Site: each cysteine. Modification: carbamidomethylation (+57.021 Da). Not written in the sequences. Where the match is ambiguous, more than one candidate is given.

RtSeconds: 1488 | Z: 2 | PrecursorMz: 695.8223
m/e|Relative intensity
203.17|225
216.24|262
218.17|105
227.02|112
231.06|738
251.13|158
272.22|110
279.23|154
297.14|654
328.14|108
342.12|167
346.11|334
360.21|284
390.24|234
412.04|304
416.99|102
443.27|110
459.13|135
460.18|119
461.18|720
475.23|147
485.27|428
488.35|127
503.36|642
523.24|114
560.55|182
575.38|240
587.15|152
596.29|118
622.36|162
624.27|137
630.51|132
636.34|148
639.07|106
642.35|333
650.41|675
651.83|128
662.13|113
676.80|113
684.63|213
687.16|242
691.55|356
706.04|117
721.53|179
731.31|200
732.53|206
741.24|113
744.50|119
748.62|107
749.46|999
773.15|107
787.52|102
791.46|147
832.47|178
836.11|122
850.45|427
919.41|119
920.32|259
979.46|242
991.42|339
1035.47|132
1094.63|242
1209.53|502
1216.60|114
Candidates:
  SSSKIFVTEDDY, probability 99%
Formula: C61H91N13O24; Precursor error: +0.0 ppm; Cleavages seen: 9 of 11; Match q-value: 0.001; From protein: Paramyosin (unc-15, P10567); Taxon: Caenorhabditis elegans; Neutral mass: 1389.630 Da
Peaks accounted for:
- 279.23: y2-H2O
- 297.14: y2
- 390.24: b4
- 412.04: y3
- 475.23: a5
- 485.27: b5-H2O
- 503.36: b5
- 523.24: y4-H2O
- 624.27: y5-H2O
- 642.35: y5
- 650.41: b6
- 687.16: precursor-H2O^2
- 731.31: b7-H2O
- 741.24: y6
- 749.46: b7
- 832.47: b8-H2O
- 850.45: b8
- 979.46: b9
- 1094.63: b10
- 1209.53: b11
- 1216.60: y10

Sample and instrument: The biological material was derived from Caenorhabditis elegans. The proteins had been digested by trypsin. Peptides were fragmented with HCD and the spectra were recorded on Orbitrap Fusion Lumos. Fragment m/z values are accurate only to about 0.5.